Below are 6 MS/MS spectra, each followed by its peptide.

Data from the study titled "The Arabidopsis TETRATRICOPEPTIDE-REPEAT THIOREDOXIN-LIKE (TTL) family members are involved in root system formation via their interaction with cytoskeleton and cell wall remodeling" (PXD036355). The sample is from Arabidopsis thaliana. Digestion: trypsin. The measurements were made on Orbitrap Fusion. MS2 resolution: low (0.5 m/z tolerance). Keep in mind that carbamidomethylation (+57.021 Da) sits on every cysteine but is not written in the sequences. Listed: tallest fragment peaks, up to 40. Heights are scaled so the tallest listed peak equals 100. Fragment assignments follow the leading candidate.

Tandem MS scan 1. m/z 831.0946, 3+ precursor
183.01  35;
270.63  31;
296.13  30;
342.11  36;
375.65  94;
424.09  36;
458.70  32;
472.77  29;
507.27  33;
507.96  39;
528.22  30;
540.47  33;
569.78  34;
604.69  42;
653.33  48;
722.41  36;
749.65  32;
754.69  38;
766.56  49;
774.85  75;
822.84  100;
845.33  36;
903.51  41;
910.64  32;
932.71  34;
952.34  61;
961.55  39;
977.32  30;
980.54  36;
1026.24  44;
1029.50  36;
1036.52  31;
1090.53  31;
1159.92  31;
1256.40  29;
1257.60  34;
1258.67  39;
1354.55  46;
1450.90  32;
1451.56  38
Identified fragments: b5++ (270.63); b7++ (375.65); y8++ (458.70); b9++ (472.77); b5 (540.47); b11++ (569.78); b6 (653.33); y15++ (774.85); y16++ (822.84); y12 (1256.40); y14 (1450.90)
Rank 1: LKSNPLPPPPPPPADGSGMEFAFK (probable, 90%)

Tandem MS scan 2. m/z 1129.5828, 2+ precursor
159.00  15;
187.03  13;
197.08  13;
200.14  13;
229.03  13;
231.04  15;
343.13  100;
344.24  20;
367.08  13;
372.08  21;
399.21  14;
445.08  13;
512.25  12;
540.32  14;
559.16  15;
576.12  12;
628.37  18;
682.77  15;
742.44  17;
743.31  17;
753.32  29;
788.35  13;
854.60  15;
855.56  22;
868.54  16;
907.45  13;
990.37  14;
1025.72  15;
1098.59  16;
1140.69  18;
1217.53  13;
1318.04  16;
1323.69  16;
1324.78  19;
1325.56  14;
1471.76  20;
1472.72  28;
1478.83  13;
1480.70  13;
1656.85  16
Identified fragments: a2 (159.00); b2 (187.03); y2-NH3 (229.03); y3 (343.13); b4 (445.08); y6 (628.37); b8 (788.35); y8 (854.60); y18++ or a9 (907.45); b12-NH3 (1217.53); y13 (1323.69)
Rank 1: SVEEASNAM(ox)ALDGIILEGVPVK (probable, 90%)

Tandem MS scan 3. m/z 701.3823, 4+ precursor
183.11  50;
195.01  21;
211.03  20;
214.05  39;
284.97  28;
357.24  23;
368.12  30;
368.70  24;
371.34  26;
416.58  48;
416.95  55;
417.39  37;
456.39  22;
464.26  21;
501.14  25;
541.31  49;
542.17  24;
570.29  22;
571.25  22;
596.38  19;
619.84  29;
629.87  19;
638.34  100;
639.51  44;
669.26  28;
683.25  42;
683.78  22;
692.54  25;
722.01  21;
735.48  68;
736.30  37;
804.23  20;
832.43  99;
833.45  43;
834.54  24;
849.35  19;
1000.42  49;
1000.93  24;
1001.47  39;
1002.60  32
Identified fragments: b3 (214.05); b4 (284.97); y8++ (416.95); y5 (541.31); y5 13C (542.17); b7 (570.29); y6 (638.34); y6 13C (639.51); b8 (683.25); y7 (735.48); y7 13C (736.30); y8 (832.43); y8 13C (833.45); y10 (1000.42)
Rank 1: AAAAVDAIGAYFSPLILSAPAPPPPPAEK (probable, 90%)

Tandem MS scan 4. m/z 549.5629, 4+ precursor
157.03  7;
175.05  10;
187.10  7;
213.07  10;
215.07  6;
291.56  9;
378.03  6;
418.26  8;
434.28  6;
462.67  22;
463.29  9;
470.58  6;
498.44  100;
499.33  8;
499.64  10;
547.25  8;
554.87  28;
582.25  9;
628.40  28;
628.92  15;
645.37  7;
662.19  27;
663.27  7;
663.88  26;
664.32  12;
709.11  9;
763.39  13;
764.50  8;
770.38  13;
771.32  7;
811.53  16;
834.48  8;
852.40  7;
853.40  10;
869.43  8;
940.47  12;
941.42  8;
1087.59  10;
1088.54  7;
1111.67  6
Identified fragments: y1-H2O (157.03); y1 (175.05); y5++ (291.56); y8++ (434.28); y9++ (462.67); y10++ (498.44); y11++ (554.87); y5 (582.25); y12++ (628.40); y13++ (663.88); b8 (770.38); b8 13C (771.32); y16++ (811.53); b9-NH3 (852.40); b9 (869.43); b10 (940.47); b10 13C (941.42); b11 (1087.59); b11 13C (1088.54)
Rank 1: ASGTEKPVVAFIAGLTAPPGRR (confident, 99%)

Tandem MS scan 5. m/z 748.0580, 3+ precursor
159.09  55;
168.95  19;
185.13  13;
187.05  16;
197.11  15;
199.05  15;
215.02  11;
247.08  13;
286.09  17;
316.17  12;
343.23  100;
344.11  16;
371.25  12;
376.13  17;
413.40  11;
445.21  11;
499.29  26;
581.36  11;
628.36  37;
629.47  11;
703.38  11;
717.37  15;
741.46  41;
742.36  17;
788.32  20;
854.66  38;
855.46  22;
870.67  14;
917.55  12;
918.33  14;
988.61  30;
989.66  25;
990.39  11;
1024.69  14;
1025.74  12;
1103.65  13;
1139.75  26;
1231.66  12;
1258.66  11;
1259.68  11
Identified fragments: a2 (159.09); b2 (187.05); b3 (316.17); y3 (343.23); y7++ (371.25); b4 (445.21); y5 (499.29); y6 (628.36); y6 13C (629.47); b7 (717.37); y7 (741.46); y7 13C (742.36); b8 (788.32); y8 (854.66); y8 13C (855.46); b10 (990.39); y10 (1024.69); b11 (1103.65); y11 (1139.75)
Rank 1: SVEEASNAMALDGIILEGVPVK (confident, 99%)

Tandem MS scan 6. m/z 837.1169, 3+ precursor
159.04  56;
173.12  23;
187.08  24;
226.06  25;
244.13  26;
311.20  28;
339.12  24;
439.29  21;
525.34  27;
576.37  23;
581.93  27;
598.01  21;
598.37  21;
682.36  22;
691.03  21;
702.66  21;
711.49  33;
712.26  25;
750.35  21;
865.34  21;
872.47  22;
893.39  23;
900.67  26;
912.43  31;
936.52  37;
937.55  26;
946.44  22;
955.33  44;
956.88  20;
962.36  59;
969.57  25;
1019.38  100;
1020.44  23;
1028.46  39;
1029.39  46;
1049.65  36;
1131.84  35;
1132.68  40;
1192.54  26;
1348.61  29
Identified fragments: b9++ (525.34); b10++ (581.93); b5 (598.37); b6 (711.49); y6 (750.35); y7 (865.34); b8 (936.52); y17++ (956.88); y8 (962.36); y9 (1019.38); y9 13C (1020.44); b9 (1049.65); y10 (1132.68)
Rank 1: KLQDILPQIISQLGPDNM(ox)DNLK (confident, 99%)